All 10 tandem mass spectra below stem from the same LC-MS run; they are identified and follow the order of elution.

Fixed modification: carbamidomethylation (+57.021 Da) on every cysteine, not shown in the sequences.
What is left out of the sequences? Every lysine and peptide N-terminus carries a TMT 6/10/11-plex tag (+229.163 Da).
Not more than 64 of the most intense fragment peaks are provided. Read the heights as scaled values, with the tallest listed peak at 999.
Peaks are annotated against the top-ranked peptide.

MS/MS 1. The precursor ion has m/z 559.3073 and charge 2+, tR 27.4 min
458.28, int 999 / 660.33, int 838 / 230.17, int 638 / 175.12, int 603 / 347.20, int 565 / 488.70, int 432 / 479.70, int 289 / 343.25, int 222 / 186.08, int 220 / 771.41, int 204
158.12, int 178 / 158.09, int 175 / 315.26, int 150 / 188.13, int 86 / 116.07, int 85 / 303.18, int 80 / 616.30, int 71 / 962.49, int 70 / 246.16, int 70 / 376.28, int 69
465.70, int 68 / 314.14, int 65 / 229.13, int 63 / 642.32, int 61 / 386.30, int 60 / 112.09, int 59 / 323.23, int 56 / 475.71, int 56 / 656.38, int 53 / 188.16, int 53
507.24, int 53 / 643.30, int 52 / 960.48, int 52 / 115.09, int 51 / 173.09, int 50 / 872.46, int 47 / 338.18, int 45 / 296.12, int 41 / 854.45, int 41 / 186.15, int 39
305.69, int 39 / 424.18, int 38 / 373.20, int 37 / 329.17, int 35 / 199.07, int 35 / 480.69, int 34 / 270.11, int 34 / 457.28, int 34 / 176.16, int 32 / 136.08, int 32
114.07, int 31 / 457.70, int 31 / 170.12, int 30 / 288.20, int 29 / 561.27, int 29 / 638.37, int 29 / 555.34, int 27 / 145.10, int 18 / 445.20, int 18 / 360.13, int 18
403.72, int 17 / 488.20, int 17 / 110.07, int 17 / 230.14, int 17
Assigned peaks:
  175.12 y1
  246.16 y2
  347.20 y3
  660.33 y6
  343.25 b1
  458.28 b2
  555.34 b3
  656.38 b4
  771.41 b5
  872.46 b6
  158.09 y1-NH3
  229.13 y2-NH3
  445.20 y4-NH3
  642.32 y6-H2O
  643.30 y6-NH3
  638.37 b4-H2O
  854.45 b6-H2O
  315.26 a1
  145.10 TA-CO internal
  173.09 TA internal
  296.12 DPT-H2O internal
  314.14 DPT internal
  112.09 immonium R-NH3
  230.17 whole tag
Assignment: LDPTDTAR, probability 0.99
Mass error: +2.0 ppm

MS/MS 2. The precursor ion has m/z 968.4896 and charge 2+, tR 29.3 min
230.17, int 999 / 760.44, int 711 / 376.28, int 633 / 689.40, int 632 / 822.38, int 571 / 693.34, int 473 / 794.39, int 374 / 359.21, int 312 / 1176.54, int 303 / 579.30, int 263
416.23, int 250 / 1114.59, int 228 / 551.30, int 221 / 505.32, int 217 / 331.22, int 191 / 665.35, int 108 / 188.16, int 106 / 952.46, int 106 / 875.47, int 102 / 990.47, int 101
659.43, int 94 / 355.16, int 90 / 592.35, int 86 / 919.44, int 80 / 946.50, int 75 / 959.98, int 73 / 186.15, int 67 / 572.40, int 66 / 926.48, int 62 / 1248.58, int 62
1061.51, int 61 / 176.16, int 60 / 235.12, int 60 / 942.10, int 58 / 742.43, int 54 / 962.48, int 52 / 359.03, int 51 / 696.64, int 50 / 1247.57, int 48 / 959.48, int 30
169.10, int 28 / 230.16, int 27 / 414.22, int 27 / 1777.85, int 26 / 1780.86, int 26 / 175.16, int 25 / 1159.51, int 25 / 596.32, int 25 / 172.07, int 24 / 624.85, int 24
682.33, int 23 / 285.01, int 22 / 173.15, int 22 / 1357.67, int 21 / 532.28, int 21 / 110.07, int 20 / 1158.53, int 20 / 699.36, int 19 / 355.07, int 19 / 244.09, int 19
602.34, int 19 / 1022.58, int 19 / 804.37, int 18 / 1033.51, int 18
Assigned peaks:
  376.28 y1
  505.32 y2
  592.35 y3
  689.40 y4
  760.44 y5
  875.47 y6
  946.50 y7
  1114.59 y9
  1357.67 y11
  359.21 b1
  416.23 b2
  579.30 b3
  693.34 b4
  822.38 b5
  919.44 b6
  990.47 b7
  1061.51 b8
  1176.54 b9
  1247.57 b10
  742.43 y5-H2O
  804.37 b5-H2O
  1158.53 b9-H2O
  1159.51 b9-NH3
  331.22 a1
  551.30 a3
  665.35 a4
  794.39 a5
  962.48 a7
  1033.51 a8
  959.48 prec-H2O++
  959.98 prec-NH3++
  169.10 PA internal
  244.09 NE internal
  355.16 PAAD internal
  230.17 whole tag
  1248.58 b10 13C
Assignment: EGYNEPAADAPSEK, probability 0.99
Mass error: +1.0 ppm

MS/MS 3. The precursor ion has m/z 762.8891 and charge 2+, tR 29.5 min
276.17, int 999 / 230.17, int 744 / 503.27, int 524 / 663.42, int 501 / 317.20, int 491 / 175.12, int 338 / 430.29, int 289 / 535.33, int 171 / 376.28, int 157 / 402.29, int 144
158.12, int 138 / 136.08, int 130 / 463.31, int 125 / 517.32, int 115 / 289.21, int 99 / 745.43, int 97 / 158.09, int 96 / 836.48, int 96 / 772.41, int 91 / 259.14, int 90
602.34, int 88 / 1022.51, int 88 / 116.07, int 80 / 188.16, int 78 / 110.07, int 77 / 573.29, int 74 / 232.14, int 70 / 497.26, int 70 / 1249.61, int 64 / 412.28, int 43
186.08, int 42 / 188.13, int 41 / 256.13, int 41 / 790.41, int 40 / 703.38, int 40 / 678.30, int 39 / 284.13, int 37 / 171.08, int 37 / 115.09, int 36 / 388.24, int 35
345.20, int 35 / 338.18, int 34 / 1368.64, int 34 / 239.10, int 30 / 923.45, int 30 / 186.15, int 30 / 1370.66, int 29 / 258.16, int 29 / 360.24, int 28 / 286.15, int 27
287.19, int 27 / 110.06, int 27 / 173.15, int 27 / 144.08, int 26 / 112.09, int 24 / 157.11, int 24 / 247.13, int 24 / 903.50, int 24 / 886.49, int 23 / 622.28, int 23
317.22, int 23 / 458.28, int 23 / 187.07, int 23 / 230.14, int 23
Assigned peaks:
  175.12 y1
  276.17 y2
  622.28 y6
  923.45 y9
  1022.51 y10
  317.20 b1
  388.24 b2
  503.27 b3
  602.34 b4
  703.38 b5
  790.41 b6
  903.50 b7
  1249.61 b11
  157.11 y1-H2O
  158.09 y1-NH3
  258.16 y2-H2O
  259.14 y2-NH3
  772.41 b6-H2O
  289.21 a1
  360.24 a2
  187.07 AD internal
  112.09 immonium R-NH3
  230.17 whole tag
Assignment: SADVTSLSGSDTR, probability 0.99
Mass error: +0.4 ppm

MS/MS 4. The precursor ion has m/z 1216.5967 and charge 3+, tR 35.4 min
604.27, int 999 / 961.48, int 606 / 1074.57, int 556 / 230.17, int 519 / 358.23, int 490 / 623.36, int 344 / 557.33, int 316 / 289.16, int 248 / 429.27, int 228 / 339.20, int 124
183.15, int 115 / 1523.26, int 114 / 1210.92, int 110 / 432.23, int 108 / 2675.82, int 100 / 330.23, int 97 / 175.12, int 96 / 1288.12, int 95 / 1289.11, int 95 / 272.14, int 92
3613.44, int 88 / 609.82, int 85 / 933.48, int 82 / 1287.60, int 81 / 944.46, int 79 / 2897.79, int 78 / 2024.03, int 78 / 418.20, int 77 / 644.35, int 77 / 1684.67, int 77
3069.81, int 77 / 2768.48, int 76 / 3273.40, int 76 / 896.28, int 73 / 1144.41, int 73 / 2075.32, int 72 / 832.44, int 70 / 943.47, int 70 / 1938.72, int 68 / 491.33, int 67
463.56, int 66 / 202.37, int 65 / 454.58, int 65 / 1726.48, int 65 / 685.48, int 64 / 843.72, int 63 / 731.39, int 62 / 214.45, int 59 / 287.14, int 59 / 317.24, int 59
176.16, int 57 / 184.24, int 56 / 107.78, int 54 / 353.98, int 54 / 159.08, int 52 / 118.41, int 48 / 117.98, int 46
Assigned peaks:
  175.12 y1
  289.16 y2
  418.20 y3
  604.27 y5
  609.82 y9++
  1287.60 y22++
  358.23 b1
  429.27 b2
  557.33 b3
  644.35 b4
  731.39 b5
  832.44 b6
  961.48 b7
  1074.57 b8
  272.14 y2-NH3
  943.47 b7-H2O
  944.46 b7-NH3
  330.23 a1
  933.48 a7
  1210.92 prec-NH3+++
  159.08 GT internal
  287.14 AQS internal
  339.20 PLQ internal
  230.17 whole tag
Assignment: QAQSSTEIPLQAESGQGTEEEAAKDGEENR, probability 0.90
Mass error: +2.3 ppm

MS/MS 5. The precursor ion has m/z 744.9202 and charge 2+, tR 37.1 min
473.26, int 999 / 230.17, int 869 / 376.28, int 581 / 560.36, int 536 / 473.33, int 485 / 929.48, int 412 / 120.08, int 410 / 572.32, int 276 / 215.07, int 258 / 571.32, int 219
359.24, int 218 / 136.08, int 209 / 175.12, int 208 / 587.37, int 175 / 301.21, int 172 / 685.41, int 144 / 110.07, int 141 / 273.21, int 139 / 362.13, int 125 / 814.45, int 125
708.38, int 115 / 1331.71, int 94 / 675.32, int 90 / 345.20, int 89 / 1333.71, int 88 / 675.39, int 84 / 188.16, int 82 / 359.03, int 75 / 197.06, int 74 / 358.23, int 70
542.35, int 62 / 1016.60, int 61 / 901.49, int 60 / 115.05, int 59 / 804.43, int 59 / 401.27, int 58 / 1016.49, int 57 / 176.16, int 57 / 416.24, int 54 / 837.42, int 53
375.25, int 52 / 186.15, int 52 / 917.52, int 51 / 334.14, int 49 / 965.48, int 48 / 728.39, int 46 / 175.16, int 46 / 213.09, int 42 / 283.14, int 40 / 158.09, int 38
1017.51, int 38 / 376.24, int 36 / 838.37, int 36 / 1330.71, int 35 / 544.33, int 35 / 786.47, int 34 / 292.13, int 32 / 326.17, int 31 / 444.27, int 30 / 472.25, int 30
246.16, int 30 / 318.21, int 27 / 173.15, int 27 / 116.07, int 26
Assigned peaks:
  376.28 y1
  473.33 y2
  560.36 y3
  675.39 y4
  804.43 y5
  917.52 y6
  301.21 b1
  358.23 b2
  473.26 b3
  572.32 b4
  685.41 b5
  814.45 b6
  929.48 b7
  542.35 y3-H2O
  273.21 a1
  544.33 a4
  901.49 a7
  230.17 whole tag
Assignment: AGDVLEDSPK, probability 0.99
Mass error: +1.4 ppm

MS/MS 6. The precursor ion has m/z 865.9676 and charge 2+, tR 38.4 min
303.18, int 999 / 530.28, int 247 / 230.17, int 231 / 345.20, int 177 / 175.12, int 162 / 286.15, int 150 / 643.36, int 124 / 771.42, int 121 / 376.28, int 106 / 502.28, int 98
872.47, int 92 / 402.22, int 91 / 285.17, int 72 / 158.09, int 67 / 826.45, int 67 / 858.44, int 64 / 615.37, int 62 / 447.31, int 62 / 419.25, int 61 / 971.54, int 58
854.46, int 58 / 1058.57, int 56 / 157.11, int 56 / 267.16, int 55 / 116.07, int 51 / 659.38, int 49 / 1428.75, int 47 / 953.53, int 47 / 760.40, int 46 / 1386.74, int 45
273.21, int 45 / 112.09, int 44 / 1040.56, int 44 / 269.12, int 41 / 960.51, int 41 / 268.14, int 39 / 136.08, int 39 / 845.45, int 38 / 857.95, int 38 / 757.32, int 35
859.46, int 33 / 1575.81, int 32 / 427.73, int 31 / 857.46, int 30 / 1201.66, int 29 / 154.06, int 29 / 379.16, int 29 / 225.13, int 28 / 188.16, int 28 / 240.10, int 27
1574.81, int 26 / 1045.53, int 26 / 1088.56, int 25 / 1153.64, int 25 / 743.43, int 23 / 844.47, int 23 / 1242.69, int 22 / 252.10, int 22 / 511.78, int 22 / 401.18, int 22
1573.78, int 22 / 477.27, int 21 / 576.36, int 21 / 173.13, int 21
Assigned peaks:
  175.12 y1
  303.18 y2
  760.40 y7
  859.46 y8
  960.51 y9
  1088.56 y10
  1201.66 y11
  1386.74 y13
  345.20 b1
  402.22 b2
  530.28 b3
  643.36 b4
  771.42 b5
  872.47 b6
  971.54 b7
  1058.57 b8
  1242.69 b10
  1428.75 b12
  157.11 y1-H2O
  158.09 y1-NH3
  285.17 y2-H2O
  286.15 y2-NH3
  401.18 y3-NH3
  854.46 b6-H2O
  953.53 b7-H2O
  1040.56 b8-H2O
  1153.64 b9-H2O
  502.28 a3
  615.37 a4
  743.43 a5
  844.47 a6
  857.46 prec-NH3++
  112.09 immonium R-NH3
  230.17 whole tag
  857.95 prec-NH3++ 13C
Assignment: DGQLQTVSLAADQR, probability 0.99
Mass error: +2.6 ppm

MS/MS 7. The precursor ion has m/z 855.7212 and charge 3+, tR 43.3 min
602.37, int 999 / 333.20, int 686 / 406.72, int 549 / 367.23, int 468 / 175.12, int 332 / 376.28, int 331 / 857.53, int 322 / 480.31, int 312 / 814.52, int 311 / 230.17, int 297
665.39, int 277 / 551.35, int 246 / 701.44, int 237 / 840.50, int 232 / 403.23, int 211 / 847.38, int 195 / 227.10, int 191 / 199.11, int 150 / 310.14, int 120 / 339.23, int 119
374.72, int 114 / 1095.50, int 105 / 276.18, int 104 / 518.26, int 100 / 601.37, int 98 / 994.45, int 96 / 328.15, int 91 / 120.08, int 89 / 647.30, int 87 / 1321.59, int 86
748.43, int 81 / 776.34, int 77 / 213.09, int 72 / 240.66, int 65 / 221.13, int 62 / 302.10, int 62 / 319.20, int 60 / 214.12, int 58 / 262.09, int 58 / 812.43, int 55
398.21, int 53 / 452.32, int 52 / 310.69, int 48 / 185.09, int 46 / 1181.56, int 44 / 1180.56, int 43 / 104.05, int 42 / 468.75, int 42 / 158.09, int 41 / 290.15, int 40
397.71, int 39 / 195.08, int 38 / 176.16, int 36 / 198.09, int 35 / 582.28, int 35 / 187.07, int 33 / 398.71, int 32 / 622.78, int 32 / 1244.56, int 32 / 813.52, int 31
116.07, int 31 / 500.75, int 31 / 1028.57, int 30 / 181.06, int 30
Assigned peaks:
  175.12 y1
  290.15 y2
  403.23 y3
  518.26 y4
  647.30 y5
  776.34 y6
  847.38 y7
  994.45 y8
  1095.50 y9
  1321.59 y11
  367.23 b1
  480.31 b2
  240.66 b2++
  551.35 b3
  276.18 b3++
  665.39 b4
  333.20 b4++
  812.43 b5
  406.72 b5++
  500.75 b7++
  1244.56 b9
  622.78 b9++
  158.09 y1-NH3
  748.43 b5-CH4SO
  397.71 b5-H2O++
  1180.56 b9-CH4SO
  339.23 a1
  452.32 a2
  185.09 DP-CO internal
  187.07 GE internal
  199.11 PE-CO internal
  213.09 DP internal
  227.10 PE internal
  262.09 NM(+15.99) internal
  302.10 GED internal
  310.14 PET-H2O internal
  328.15 PET internal
  104.05 immonium M
  120.08 immonium F
  230.17 whole tag
  1181.56 b9-CH4SO 13C
Assignment: HLANM(+15.99)MGEDPETFAEEDIDR, probability 0.99
Mass error: +2.2 ppm

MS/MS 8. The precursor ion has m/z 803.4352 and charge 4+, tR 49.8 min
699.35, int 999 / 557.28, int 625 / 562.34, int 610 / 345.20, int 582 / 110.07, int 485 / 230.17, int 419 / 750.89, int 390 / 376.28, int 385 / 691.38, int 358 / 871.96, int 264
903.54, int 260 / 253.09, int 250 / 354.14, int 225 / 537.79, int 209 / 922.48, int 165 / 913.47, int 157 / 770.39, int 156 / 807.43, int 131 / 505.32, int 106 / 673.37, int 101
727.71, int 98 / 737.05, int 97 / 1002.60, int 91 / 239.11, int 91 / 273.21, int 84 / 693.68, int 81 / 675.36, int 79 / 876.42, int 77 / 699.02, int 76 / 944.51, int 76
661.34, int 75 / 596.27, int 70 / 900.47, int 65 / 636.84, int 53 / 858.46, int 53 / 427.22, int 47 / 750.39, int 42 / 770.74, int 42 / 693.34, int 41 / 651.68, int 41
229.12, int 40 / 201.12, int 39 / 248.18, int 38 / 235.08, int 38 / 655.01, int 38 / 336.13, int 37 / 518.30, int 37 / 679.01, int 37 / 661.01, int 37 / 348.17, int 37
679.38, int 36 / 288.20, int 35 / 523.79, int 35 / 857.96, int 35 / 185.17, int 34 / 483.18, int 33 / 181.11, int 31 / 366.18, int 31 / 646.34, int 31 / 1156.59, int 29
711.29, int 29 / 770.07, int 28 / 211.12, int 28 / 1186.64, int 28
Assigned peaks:
  376.28 y1
  505.32 y2
  562.34 y3
  691.38 y4
  903.54 y6
  1002.60 y7
  345.20 b1
  557.28 b3
  537.79 b5++
  636.84 b7++
  750.89 b9++
  807.43 b10++
  871.96 b11++
  922.48 b12++
  661.01 b13+++
  699.35 b14+++
  737.05 b15+++
  770.07 b16+++
  673.37 y4-H2O
  201.12 ID-CO internal
  211.12 TH-CO internal
  229.12 ID internal
  239.11 TH internal
  253.09 HD internal
  336.13 THD-H2O internal
  354.14 THD internal
  366.18 HDI internal
  427.22 PTID internal
  483.18 ETHD internal
  518.30 CK internal
  110.07 immonium H
  230.17 whole tag
  661.34 b13+++ 13C
Assignment: DPDCKPTIDLETHDIVVIEGEK, probability 0.99
Mass error: +0.6 ppm

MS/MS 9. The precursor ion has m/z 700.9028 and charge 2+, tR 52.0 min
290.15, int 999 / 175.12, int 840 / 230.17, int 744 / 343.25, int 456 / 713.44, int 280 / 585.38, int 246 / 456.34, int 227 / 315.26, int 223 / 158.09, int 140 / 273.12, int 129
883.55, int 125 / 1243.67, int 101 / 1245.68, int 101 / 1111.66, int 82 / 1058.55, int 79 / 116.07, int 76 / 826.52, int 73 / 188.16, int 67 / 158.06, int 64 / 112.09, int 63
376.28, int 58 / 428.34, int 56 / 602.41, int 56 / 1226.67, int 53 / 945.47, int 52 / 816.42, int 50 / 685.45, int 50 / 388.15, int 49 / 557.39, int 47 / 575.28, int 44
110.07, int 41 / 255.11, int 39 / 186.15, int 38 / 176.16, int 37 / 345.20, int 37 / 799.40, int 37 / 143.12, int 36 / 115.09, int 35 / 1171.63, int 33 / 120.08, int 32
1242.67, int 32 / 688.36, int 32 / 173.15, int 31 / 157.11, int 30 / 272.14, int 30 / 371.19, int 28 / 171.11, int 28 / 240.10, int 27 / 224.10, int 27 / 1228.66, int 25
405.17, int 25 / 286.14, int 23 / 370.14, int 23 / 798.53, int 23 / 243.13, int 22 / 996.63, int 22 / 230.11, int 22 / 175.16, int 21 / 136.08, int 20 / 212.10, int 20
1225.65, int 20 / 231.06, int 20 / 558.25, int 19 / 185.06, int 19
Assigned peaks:
  175.12 y1
  290.15 y2
  405.17 y3
  575.28 y5
  688.36 y6
  816.42 y7
  945.47 y8
  1058.55 y9
  343.25 b1
  456.34 b2
  585.38 b3
  713.44 b4
  826.52 b5
  883.55 b6
  996.63 b7
  1111.66 b8
  157.11 y1-H2O
  158.09 y1-NH3
  272.14 y2-H2O
  273.12 y2-NH3
  388.15 y3-NH3
  558.25 y5-NH3
  799.40 y7-NH3
  315.26 a1
  428.34 a2
  557.39 a3
  685.45 a4
  798.53 a5
  143.12 LG-CO internal
  171.11 LG internal
  231.06 DD internal
  243.13 IE internal
  286.14 GLD internal
  371.19 IEQ internal
  112.09 immonium R-NH3
  230.17 whole tag
Assignment: LIEQLGLDDR, probability 0.99
Mass error: +2.6 ppm

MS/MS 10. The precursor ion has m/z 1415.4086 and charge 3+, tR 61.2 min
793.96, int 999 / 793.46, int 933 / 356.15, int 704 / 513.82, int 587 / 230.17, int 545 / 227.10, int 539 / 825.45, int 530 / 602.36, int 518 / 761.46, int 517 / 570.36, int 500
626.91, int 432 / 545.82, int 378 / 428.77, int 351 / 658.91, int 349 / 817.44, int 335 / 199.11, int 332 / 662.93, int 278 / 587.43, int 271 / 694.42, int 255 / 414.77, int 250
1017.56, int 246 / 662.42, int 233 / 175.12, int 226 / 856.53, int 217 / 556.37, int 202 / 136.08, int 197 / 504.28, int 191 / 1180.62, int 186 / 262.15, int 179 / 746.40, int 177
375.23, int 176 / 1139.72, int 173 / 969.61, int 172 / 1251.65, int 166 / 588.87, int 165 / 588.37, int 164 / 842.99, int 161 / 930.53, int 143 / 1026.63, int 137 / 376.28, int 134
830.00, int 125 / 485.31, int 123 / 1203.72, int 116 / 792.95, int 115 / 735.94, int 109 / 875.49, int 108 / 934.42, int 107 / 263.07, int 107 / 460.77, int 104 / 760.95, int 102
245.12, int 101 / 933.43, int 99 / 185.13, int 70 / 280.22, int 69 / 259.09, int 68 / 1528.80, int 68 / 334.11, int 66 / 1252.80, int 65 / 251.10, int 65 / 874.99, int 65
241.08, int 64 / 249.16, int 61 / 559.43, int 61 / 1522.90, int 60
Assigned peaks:
  175.12 y1
  262.15 y2
  375.23 y3
  504.28 y4
  746.40 y6
  817.44 y7
  930.53 y8
  1017.56 y9
  1180.62 y10
  1251.65 y11
  587.43 b1
  460.77 b4++
  545.82 b6++
  1203.72 b7
  602.36 b7++
  658.91 b8++
  694.42 b9++
  825.45 b11++
  874.99 b12++
  245.12 y2-NH3
  856.53 b4-CH4SO
  969.61 b5-CH4SO
  1026.63 b6-CH4SO
  1139.72 b7-CH4SO
  1252.80 b8-CH4SO
  559.43 a1
  334.11 M(+15.99)GE internal
  356.15 PEE internal
  136.08 immonium Y
  230.17 whole tag
  875.49 b12++ 13C
Assignment: KM(+15.99)GELGLLAM(+15.99)DVPEELSGAGLDYLAYSIALEEISR, probability 0.99
Mass error: -0.2 ppm

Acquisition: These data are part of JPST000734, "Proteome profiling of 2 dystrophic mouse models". The sample material stems from Mus musculus. The sample: strain: C57BL/6 background; material: tibialis anterior muscle; health: mixed: healthy and Duchenne muscular dystrophy models; multiplexed genotypes: wild type, mdx, mdx52 (3 mice each); fraction: IEF fraction 18. Protein cleavage by trypsin. Spectra from Q Exactive, fragmentation method HCD.